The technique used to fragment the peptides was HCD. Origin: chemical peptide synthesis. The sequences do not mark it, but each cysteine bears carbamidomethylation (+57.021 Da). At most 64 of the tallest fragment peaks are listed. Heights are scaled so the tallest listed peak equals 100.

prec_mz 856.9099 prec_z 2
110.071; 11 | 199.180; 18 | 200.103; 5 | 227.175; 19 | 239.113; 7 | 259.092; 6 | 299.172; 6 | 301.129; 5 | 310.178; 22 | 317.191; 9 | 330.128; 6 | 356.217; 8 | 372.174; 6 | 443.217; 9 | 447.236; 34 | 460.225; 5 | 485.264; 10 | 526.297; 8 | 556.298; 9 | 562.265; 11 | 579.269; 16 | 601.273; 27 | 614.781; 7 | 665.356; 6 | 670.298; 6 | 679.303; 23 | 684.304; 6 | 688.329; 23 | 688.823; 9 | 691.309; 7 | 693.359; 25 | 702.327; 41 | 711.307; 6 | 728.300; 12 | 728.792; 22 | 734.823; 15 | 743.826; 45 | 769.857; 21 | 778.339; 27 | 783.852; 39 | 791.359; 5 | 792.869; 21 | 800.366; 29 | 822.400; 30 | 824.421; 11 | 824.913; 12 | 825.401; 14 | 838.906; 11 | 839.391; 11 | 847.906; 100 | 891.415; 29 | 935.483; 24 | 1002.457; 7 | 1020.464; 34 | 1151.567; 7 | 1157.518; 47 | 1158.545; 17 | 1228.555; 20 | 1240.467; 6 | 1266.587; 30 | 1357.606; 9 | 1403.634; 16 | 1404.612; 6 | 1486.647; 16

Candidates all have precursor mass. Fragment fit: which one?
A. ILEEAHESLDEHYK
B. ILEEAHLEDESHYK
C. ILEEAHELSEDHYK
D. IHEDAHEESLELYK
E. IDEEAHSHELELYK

C fits best. Ion types: b and y; matched: 24 for A, 23 for B, 28 for C, 5 for D and 5 for E.

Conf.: 0.99
Peak assignments:
- p-18^2, 847.906
- y(9), 1157.518
- y(12)^2, 743.826
- b(12)^2, 702.327
- b(13)^2, 783.852
- y(8), 1020.464
- y(3), 447.236
- b(11), 1266.587
- b(7), 822.400
- y(7), 891.415
- y(13)^2, 800.366
- y(6), 778.339
- b(6), 693.359
- b(8), 935.483
- y(11)^2, 679.303
- y(2), 310.178
- y(10), 1228.555
- b(2), 227.175
- a(2), 199.180
- b(12), 1403.634
- y(12), 1486.647
- y(9)^2, 579.269
- y(12)-18^2, 734.823
- y(4), 562.265
- imm. H, 110.071
- b(4), 485.264
- b(5), 556.298
- y(11), 1357.606
- internal LEEA, 443.217
- b(3), 356.217
- b(10), 1151.567
- y(10)^2, 614.781
- y(5), 691.309
- y(8)-18, 1002.457
- internal EEA, 330.128
- internal EE, 259.092
- internal LEE, 372.174
- y(11)-18^2, 670.298
- internal HY, 301.129
- y(13)-18^2, 791.359